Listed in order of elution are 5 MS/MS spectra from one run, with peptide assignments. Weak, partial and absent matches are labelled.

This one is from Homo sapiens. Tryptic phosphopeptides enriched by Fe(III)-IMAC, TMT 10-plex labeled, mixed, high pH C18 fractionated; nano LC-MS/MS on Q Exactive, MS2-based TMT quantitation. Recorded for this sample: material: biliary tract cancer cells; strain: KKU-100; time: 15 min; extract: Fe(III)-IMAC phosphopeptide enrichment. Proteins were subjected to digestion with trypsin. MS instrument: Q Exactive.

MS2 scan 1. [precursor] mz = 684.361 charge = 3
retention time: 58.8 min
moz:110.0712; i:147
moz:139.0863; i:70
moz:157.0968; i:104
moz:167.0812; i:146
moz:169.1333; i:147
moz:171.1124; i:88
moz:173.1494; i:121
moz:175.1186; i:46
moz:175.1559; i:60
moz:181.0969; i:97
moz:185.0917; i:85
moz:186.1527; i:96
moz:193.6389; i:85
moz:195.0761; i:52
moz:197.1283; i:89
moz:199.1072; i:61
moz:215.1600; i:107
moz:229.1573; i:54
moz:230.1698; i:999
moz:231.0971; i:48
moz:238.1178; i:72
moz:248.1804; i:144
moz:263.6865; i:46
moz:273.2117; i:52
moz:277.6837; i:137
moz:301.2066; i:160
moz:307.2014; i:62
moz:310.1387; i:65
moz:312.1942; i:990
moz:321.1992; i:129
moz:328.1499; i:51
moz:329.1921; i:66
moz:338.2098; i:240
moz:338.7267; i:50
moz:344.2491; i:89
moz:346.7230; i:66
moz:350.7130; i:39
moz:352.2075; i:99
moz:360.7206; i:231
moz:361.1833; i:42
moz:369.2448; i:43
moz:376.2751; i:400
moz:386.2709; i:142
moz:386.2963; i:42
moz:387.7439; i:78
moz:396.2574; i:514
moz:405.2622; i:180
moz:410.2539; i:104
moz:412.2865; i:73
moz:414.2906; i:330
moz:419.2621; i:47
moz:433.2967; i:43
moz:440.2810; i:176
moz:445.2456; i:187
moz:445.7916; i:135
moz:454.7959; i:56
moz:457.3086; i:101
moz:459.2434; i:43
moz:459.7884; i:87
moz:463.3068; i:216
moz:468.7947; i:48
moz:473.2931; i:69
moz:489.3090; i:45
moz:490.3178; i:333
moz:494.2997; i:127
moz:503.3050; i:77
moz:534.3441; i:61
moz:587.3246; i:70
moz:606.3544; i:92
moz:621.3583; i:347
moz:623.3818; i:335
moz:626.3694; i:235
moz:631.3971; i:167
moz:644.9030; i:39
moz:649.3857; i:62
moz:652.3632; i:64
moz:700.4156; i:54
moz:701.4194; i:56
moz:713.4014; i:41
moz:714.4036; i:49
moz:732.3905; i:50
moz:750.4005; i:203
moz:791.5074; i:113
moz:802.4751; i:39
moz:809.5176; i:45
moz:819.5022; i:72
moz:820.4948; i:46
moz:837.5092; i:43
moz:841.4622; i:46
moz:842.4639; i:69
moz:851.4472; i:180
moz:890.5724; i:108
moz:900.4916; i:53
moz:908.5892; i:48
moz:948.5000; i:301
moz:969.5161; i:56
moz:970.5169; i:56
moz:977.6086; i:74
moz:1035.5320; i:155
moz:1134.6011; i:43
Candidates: {"[TMT6plex]-RAPS[Phospho]PVVSPTEMNK[TMT6plex]": "99%"}
Cleavages seen: 12 of 13; From protein: SH3 and multiple ankyrin repeat domains protein 2 (SHANK2, Q9UPX8); Protein positions: 1706-1719; Taxon: Homo sapiens
Peaks accounted for: intact tag at 230.17 | b4-H3PO4++ at 312.19 | y1 at 376.28 | y3 at 621.36 | b4-H3PO4 at 623.38 | y2 at 490.32 | y6 at 948.50 | b5-H3PO4++ at 360.72 | y4 at 750.40 | y5 at 851.45 | b2-NH3 at 440.28 | y7 at 1035.53 | b1 at 386.27 | b3++ at 277.68 | b6-H3PO4++ at 410.25 | b2 at 457.31 | b7-H3PO4++ at 459.79 | b1++ at 193.64 | b8-H3PO4++ at 503.31 | b6-H3PO4 at 819.50 | y2-NH3 at 473.29 | int PTE-H2O at 310.14 | b2++ at 229.16 | int PTE at 328.15 | y4-H2O at 732.39 | y8 at 1134.60 | b6++ at 459.24 | b4++ at 361.18

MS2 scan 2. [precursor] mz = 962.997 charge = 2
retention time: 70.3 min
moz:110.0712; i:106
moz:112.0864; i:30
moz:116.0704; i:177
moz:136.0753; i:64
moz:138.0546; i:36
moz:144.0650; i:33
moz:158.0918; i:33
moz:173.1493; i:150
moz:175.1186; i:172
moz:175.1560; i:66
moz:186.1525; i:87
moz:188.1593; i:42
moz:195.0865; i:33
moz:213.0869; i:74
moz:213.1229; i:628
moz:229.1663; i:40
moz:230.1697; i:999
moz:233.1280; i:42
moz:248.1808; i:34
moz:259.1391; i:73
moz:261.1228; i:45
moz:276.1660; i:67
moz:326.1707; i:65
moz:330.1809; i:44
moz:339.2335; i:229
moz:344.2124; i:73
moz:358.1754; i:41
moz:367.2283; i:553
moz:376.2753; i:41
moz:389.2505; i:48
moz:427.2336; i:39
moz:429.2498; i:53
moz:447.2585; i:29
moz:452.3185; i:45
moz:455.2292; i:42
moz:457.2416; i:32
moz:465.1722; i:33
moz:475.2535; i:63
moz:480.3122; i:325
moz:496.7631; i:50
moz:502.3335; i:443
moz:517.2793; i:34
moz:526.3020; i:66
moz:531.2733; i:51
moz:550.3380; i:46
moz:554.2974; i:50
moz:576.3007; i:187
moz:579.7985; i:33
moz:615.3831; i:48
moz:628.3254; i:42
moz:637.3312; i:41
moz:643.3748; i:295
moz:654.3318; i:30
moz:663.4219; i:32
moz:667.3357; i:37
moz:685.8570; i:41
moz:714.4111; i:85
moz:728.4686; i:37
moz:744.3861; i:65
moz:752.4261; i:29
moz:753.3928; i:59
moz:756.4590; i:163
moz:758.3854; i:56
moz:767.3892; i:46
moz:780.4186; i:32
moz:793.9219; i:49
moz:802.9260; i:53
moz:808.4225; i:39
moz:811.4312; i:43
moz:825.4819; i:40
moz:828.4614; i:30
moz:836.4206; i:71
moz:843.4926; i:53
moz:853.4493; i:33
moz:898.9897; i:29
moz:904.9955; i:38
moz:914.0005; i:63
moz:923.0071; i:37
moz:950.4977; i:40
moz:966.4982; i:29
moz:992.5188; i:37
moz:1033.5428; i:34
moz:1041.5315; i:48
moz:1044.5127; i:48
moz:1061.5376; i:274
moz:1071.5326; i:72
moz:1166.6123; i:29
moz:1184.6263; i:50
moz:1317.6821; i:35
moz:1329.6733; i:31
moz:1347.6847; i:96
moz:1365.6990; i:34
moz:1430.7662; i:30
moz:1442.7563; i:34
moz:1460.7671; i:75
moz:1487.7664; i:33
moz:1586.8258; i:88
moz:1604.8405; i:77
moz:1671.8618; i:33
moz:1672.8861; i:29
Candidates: {"[TMT6plex]-HLYISS[Phospho]SNPDLITR": "45%", "[TMT6plex]-HLYISSS[Phospho]NPDLITR": "40%"}
From protein: Tyrosine-protein phosphatase non-receptor type 21 (PTPN21, Q16825); Protein positions: 584-597; Taxon: Homo sapiens
Peaks accounted for (first sequence): intact tag at 230.17 | b1 at 367.23 | y4 at 502.33 | b2 at 480.31 | b3 at 643.37 | a1 at 339.23 | y1 at 175.12 | b4 at 756.46 | imm H at 110.07 | y12-H3PO4 at 1347.68 | y6 at 714.41 | y13-H3PO4 at 1460.77 | y2-NH3 at 259.14 | y10-H3PO4 at 1071.53 | y2 at 276.17 | int PDL at 326.17 | imm Y at 136.08 | p-H3PO4++ at 914.00 | b5 at 843.49 | y11-H3PO4 at 1184.63 | a3 at 615.38 | y3 at 389.25 | a2 at 452.32 | y7-NH3 at 811.43 | b5-H2O at 825.48 | a4 at 728.47 | y1-NH3 at 158.09 | y7 at 828.46 | imm R-NH3 at 112.09

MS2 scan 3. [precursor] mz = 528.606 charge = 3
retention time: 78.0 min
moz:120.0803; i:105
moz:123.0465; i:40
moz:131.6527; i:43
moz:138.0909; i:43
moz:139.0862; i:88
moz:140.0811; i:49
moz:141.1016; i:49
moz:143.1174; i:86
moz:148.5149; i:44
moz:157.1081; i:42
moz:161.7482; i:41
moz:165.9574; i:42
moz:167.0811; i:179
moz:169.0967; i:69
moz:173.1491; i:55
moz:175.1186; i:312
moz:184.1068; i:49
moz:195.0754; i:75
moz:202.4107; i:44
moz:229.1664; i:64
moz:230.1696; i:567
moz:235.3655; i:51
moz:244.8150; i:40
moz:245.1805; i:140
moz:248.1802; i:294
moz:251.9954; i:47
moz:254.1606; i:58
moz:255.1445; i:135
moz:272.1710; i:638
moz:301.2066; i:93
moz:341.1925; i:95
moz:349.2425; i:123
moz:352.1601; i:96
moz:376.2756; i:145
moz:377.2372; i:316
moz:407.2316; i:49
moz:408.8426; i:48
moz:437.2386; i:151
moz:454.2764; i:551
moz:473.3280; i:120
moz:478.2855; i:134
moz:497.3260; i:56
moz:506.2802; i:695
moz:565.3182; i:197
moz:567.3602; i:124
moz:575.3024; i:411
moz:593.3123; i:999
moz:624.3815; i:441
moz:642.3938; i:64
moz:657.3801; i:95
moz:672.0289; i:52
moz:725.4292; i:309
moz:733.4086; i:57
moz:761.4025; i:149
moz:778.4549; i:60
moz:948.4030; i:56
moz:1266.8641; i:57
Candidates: {"[TMT6plex]-FESPATGILS[Phospho]PR": "99%"}
Cleavages seen: 6 of 11; From protein: E3 SUMO-protein ligase RanBP2 (RANBP2, P49792); Protein positions: 946-957; Taxon: Homo sapiens
Peaks accounted for: b3 at 593.31 | b2 at 506.28 | y2 at 272.17 | intact tag at 230.17 | y4-H3PO4 at 454.28 | y6-H3PO4 at 624.38 | b3-H2O at 575.30 | b1 at 377.24 | y1 at 175.12 | y7-H3PO4 at 725.43 | a3 at 565.32 | b5 at 761.40 | y2-NH3 at 255.14 | a2 at 478.29 | y5-H3PO4 at 567.36 | a1 at 349.24 | imm F at 120.08 | y3-H3PO4 at 341.19 | int PA at 169.10 | y2-H2O at 254.16 | a5 at 733.41 | int PA-CO at 141.10 | y1-H2O at 157.11

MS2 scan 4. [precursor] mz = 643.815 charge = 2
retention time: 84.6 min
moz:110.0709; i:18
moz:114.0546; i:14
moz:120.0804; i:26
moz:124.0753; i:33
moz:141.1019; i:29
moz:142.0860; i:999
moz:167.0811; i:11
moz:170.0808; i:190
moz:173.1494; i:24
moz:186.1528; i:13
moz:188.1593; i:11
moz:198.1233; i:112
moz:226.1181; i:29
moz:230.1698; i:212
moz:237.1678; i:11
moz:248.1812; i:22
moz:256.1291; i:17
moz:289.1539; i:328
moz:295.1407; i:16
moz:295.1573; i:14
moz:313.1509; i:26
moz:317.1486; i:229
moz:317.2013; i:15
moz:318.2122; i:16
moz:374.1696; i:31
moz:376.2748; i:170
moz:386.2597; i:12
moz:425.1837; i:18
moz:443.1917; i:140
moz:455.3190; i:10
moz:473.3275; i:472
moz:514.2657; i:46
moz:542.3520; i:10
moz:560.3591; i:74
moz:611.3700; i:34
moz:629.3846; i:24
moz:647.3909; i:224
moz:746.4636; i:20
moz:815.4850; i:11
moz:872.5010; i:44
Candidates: {"[Acetyl]-VTQES[Phospho]MLK[TMT6plex]": "85%"}
Cleavages seen: 2 of 7; From protein: Isoform 2 of FRAS1-related extracellular matrix protein 1 (FREM1, Q5H8C1-2); Protein positions: 2-9; Taxon: Homo sapiens
Peaks accounted for: b1 at 142.09 | intact tag at 230.17 | y1 at 376.27

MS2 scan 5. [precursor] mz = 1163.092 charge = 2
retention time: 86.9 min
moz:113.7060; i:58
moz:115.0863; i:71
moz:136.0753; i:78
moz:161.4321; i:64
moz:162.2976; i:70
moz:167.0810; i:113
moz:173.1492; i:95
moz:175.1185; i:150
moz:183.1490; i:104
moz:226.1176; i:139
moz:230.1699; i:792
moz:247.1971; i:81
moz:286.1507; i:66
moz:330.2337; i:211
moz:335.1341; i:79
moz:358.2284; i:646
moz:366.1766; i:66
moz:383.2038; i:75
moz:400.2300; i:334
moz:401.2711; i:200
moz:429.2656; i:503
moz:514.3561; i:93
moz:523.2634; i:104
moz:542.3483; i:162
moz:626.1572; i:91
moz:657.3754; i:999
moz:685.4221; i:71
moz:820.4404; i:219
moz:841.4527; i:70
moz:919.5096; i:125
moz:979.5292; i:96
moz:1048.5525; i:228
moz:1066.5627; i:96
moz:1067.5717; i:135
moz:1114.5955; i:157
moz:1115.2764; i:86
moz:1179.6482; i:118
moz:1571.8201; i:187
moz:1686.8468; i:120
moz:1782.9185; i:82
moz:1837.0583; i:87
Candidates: {"[TMT6plex]-QALDYVELSPLTQAS[Phospho]PQR": "70%", "[TMT6plex]-QALDYVELS[Phospho]PLTQASPQR": "15%", "[TMT6plex]-QALDYVELSPLT[Phospho]QASPQR": "10%"}
From protein: TRIO and F-actin-binding protein (TRIOBP, Q9H2D6); Protein positions: 1941-1958; Taxon: Homo sapiens
Peaks accounted for (first sequence): b4 at 657.38 | intact tag at 230.17 | b1 at 358.23 | b2 at 429.27 | y3 at 400.23 | b7 at 1048.55 | b5 at 820.44 | a1 at 330.23 | a2 at 401.27 | b3 at 542.35 | y1 at 175.12 | int PQ at 226.12 | b6 at 919.51 | y11-H3PO4 at 1179.65 | y9-H3PO4 at 979.53 | y10-H3PO4 at 1066.56 | a3 at 514.36 | imm Y at 136.08 | y3-NH3 at 383.20 | y2-NH3 at 286.15